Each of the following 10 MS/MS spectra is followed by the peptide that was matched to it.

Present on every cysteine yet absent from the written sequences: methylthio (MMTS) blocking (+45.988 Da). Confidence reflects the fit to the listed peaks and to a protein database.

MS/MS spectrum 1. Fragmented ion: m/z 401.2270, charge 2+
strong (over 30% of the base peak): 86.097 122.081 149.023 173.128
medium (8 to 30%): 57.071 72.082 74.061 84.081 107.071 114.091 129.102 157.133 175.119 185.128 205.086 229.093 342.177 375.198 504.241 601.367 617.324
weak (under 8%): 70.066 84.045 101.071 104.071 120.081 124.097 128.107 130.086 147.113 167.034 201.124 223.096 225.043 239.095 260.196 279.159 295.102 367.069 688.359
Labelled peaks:
  84.045 E-H2O immonium
  86.097 L/I immonium
  157.133 a2
  175.119 y1
  185.128 b2
  375.198 y3
  504.241 y4
  617.324 y5
  688.359 y6
Call: LAIEAER
Estimated confidence: 0.99
Other candidates: nothing close
Protein match: Coiled-coil domain-containing protein 50 (CCDC50, Q8IVM0)

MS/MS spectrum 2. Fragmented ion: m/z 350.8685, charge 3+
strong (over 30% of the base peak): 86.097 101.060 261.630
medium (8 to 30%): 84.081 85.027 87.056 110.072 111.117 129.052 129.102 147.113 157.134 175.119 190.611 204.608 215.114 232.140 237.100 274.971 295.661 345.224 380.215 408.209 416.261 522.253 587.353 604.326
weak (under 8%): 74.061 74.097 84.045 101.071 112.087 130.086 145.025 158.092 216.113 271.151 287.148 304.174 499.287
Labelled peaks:
  86.097 L/I immonium
  87.056 N immonium
  110.072 H immonium
  112.087 R-NH3 immonium
  158.092 y1-NH3
  175.119 y1
  204.608 b3 2+
  215.114 y2-NH3
  232.140 y2
  261.630 b4 2+
  271.151 b2
  345.224 y3
  380.215 a3
  408.209 b3
  416.261 y4
  522.253 b4
Call: RNHNLALGR
Estimated confidence: 0.99
Other candidates: nothing close
Protein match: DNA repair protein RAD50 (RAD50, Q92878)

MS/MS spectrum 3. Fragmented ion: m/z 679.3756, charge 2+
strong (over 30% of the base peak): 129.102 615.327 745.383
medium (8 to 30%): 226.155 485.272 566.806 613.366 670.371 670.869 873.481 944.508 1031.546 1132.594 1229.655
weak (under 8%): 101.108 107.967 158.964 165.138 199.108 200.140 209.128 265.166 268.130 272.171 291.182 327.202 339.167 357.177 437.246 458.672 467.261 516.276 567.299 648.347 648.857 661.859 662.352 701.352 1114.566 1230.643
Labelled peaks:
  101.108 a1
  199.108 internal PT
  200.140 internal AK
  209.128 b2-NH3
  226.155 b2
  272.171 y2
  327.202 b3
  357.177 internal PTSA
  437.246 y8 2+
  467.261 b5-H2O
  485.272 b5
  516.276 y10 2+
  566.806 y11 2+
  613.366 b6
  615.327 y12 2+
  670.371 prec-H2O 2+
  670.869 prec-H2O 2+ M+1
  745.383 y7
  873.481 y8
  944.508 y9
  1031.546 y10
  1132.594 y11
  1229.655 y12
Call: KPTSAKPSSTTPR
Estimated confidence: 0.99
Other candidates: nothing close
Protein match: Microtubule-associated protein 4 (MAP4, P27816)

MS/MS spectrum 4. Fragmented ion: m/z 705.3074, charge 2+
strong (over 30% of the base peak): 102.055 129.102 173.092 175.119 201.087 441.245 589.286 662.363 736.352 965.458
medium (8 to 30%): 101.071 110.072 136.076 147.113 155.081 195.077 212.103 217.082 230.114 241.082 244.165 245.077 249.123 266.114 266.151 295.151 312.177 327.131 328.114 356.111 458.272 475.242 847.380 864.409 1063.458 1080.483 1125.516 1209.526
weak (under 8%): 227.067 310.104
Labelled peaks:
  101.071 Q immonium
  102.055 E immonium
  110.072 H immonium
  136.076 Y immonium
  173.092 a2
  175.119 y1
  201.087 b2
  212.103 internal TQ-H2O
  217.082 internal DT
  227.067 internal ED-H2O
  230.114 internal TQ
  245.077 internal ED
  295.151 y2-NH3
  312.177 y2
  475.242 y3
  589.286 y4
  736.352 y5
  847.380 y6-NH3
  864.409 y6
  965.458 y7
  1063.458 y8-NH3
  1080.483 y8
  1209.526 y9
Call: AEEDTQFNYHR
Estimated confidence: 0.99
Other candidates: nothing close
Protein match: Structural maintenance of chromosomes protein 1A (SMC1A, Q14683)

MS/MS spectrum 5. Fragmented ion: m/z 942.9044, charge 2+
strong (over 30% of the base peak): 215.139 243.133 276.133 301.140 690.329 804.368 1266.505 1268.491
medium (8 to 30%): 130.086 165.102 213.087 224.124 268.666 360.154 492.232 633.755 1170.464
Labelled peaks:
  130.086 y1-NH3
  215.139 a2
  243.133 b2
  276.133 internal FQ
  492.232 y4
  633.755 y11 2+
  690.329 y6
  804.368 y7
  1266.505 y11
Call: ELFQTPCTDNPTTDEK
Estimated confidence: 0.90
Other candidates: nothing close
Protein match: Proliferation marker protein Ki-67 (MKI67, P46013)

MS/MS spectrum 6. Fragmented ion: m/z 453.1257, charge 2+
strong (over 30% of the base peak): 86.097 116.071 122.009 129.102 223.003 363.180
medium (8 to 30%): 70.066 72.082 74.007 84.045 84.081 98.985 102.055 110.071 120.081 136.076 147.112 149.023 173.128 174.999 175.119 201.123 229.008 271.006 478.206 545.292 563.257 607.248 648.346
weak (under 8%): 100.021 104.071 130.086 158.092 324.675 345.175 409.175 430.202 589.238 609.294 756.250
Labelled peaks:
  84.045 E-H2O immonium
  102.055 E immonium
  122.009 a1
  158.092 y1-NH3
  175.119 y1
  271.006 a2
  363.180 y3
  478.206 y4
  589.238 y5-H2O
  607.248 y5
  756.250 y6
Call: CCEDGMR
Estimated confidence: 0.99
Other candidates: nothing close

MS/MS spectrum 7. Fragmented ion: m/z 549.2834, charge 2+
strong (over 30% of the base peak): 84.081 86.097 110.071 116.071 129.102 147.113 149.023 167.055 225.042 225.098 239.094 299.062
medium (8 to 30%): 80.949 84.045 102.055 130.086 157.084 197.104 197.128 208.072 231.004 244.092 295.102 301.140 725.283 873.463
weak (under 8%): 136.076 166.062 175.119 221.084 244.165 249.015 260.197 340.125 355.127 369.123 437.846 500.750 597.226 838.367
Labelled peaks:
  84.045 E-H2O immonium
  84.081 K-NH3 immonium
  86.097 L/I immonium
  102.055 E immonium
  110.071 H immonium
  129.102 y1-H2O
  130.086 y1-NH3
  147.113 y1
  197.104 a2
  225.098 b2
  260.197 y2
  340.125 b3
  597.226 b5
  725.283 b6
  838.367 b7
  873.463 y7
Call: SHDQEQLIK
Estimated confidence: 0.99
Other candidates: nothing close
Protein match: Acyl-coenzyme A synthetase ACSM3, mitochondrial (ACSM3, Q53FZ2)

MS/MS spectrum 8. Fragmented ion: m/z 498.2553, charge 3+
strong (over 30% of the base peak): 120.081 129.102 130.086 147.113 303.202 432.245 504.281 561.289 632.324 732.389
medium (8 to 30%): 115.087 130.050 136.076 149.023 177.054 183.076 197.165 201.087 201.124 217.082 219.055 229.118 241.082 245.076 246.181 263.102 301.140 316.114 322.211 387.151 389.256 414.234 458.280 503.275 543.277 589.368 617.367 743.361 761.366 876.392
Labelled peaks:
  120.081 F immonium
  129.102 y1-H2O
  130.086 y1-NH3
  147.113 y1
  183.076 internal EA-H2O
  201.087 internal EA
  201.124 internal DI-CO
  217.082 internal DE-CO
  229.118 internal DI
  245.076 internal DE
  246.181 y2
  263.102 internal FD
  303.202 y3
  316.114 internal DEA
  387.151 internal AEEG
  389.256 b3
  414.234 y4-H2O
  432.245 y4
  504.281 b4
  543.277 y5-H2O
  561.289 y5
  589.368 a5
  617.367 b5
  632.324 y6
  732.389 b6
  743.361 y7-H2O
  761.366 y7
  876.392 y8
Call: KIFDIDEAEEGVK
Estimated confidence: 0.99
Other candidates: nothing close
Protein match: Eukaryotic translation initiation factor 2 subunit 2 (EIF2S2, P20042)

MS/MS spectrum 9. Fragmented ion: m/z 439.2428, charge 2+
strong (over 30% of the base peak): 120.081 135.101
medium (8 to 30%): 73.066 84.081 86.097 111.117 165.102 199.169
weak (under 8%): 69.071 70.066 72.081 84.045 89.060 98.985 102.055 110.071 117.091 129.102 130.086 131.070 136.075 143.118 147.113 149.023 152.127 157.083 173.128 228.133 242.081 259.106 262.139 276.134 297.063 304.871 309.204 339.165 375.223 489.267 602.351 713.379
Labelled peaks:
  84.045 Q-NH3 immonium
  84.081 K-NH3 immonium
  86.097 L/I immonium
  120.081 F immonium
  129.102 y1-H2O
  130.086 y1-NH3
  147.113 y1
  259.106 b2-NH3
  262.139 y2
  276.134 b2
  375.223 y3
  489.267 y4
  602.351 y5
  713.379 y6-NH3
Call: FQLNLDK
Estimated confidence: 0.99
Other candidates: nothing close
Protein match: MYND-type zinc finger-containing chromatin reader ZMYND8 (ZMYND8, Q9ULU4)

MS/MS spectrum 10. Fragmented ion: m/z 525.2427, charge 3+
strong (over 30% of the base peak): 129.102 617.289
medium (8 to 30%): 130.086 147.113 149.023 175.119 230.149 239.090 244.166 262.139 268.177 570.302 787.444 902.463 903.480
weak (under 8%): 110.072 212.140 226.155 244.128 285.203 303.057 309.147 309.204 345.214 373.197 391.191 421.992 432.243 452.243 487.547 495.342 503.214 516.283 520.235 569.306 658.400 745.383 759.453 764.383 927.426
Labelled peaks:
  110.072 H immonium
  129.102 y1-H2O
  130.086 y1-NH3
  147.113 y1
  226.155 y2-H2O
  244.166 y2
  345.214 y3
  432.243 y4
  487.547 y12 3+
  503.214 b8 2+
  569.306 y5
  927.426 y8
Call: IKEEM[Oxidation]NEDHSTPK
Estimated confidence: 0.90
Other candidates: nothing close
Protein match: Serine/threonine-protein kinase TAO3 (TAOK3, Q9H2K8)

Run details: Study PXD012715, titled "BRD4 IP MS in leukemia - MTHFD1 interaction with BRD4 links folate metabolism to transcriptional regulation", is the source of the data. Sample from Homo sapiens. Sample conditions: material: nuclear extract of leukemia cells; extract: BRD4 immunopurification, on-bead digest. The enzyme used for digestion was trypsin. Instrument: Q Exactive, HCD.